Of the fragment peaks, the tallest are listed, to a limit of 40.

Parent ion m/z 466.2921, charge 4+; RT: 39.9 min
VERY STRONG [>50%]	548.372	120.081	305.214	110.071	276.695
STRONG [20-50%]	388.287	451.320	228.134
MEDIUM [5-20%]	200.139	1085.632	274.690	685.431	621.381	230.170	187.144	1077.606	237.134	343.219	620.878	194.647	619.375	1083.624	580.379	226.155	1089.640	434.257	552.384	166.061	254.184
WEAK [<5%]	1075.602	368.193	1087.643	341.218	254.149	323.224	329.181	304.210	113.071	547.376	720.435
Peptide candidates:
#1 K[TMTpro]FGTINIVHPK[TMTpro] - long shot, 35%
Observed mass: 1861.139 Da
Matched peaks:
- 548.372: y2
- 120.081: immonium F
- 305.214: whole tag
- 110.071: immonium H
- 451.320: y1
- 228.134: int(IN)
- 200.139: int(IN-CO)
- 274.690: y2^2
- 685.431: y3
- 237.134: int(VH)
- 343.219: y3^2
- 580.379: b2
- 552.384: a2
- 341.218: int(INI)
- 329.181: int(TIN)
- 720.435: b4-H2O

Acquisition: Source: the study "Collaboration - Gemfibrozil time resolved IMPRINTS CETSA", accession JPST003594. The sample was prepared from Homo sapiens. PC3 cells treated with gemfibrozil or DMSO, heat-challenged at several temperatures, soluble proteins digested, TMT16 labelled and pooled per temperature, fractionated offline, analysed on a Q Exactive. For digestion, trypsin was used. Fragmentation: HCD; instrument: Q Exactive.